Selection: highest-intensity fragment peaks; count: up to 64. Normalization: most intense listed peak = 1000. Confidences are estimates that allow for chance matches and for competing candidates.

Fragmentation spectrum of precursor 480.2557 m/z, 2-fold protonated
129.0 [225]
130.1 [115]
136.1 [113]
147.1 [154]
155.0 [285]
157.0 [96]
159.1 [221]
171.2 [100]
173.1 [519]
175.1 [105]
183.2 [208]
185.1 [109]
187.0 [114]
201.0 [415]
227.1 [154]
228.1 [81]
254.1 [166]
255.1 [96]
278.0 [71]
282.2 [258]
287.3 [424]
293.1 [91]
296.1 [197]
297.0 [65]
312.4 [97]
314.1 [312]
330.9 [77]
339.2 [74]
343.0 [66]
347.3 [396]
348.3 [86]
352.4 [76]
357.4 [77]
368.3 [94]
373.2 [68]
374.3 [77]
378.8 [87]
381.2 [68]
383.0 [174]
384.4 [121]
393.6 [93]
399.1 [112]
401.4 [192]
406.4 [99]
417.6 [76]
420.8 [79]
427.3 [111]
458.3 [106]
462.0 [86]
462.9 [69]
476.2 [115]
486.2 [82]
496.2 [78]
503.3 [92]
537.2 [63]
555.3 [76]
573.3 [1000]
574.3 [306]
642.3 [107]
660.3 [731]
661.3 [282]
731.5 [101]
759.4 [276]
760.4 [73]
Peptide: K[Acetyl]ESPELSK 0.95
PTMs: acetylation on K1
Chemical formula: C41H70N10O16
Monoisotopic mass: 958.4971 Da
Explained intensity: 38%
Bond coverage: 5 of 7
Protein: SEC23-interacting protein (Sec23ip, Q6NZC7)
Residues: 922-929
Measured neutral mass: 958.497 Da
Ion assignments: y1 147.1, b2-18 282.2, y5(2+) 287.3, y6(2+) 330.9, y3 347.3, y4-18 458.3, y4 476.2, y5-18 555.3, y5 573.3, y5 iso1 574.3, y6-18 642.3, y6 660.3, y6 iso1 661.3

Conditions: The biological source of the sample is Mus musculus. Experimental condition: strain: iRin37-WT (rat insulinoma cell line); material: cells, immunoprecipitated Cx37 gel band; genotype: doxycycline-inducible wild type Cx37; time: 24 h doxycycline induction; extract: Cx37 immunoprecipitation, in-gel trypsin digest. The instrument used was Orbitrap Fusion Lumos. Fragments were measured at unit resolution, so match them within 0.5 m/z.